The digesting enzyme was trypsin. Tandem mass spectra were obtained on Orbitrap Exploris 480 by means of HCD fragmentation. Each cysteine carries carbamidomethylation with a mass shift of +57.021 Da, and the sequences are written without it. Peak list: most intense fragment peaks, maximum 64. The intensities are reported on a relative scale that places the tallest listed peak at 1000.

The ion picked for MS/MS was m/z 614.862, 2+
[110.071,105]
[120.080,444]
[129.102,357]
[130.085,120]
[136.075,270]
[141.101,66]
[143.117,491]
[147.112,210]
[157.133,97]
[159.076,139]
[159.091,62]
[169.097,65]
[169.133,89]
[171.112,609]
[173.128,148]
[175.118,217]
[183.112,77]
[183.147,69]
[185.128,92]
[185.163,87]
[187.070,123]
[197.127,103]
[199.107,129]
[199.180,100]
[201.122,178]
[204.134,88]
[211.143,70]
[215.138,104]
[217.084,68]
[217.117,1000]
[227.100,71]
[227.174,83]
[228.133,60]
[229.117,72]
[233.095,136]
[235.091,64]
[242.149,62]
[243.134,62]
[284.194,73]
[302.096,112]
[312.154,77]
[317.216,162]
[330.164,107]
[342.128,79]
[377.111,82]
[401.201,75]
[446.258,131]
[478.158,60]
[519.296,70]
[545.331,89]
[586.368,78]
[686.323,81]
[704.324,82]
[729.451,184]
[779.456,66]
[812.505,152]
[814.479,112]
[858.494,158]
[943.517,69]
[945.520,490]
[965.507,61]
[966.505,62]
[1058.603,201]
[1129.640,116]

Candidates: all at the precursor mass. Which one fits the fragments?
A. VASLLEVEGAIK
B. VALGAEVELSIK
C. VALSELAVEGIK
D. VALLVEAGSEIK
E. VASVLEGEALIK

C
How many b and y ions match? 5 for A, 6 for B, 11 for C, 6 for D and 4 for E.

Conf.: secure
Assigned peaks: 147.11 (y1 +K) | 317.22 (y3 +GI) | 446.26 (y4 +E) | 545.33 (y5 +V) | 729.45 (y7 +LA) | 858.49 (y8 +E) | 945.52 (y9 +S) | 1058.60 (y10 +L) | 1129.64 (y11 +A) | 171.11 (b2 +VA) | 284.19 (b3 +L) | 129.10 (y1-H2O) | 130.09 (y1-NH3) | 143.12 (a2) | 312.15 (internal LSE-H2O) | 330.16 (internal LSE) | 401.20 (internal ALSE)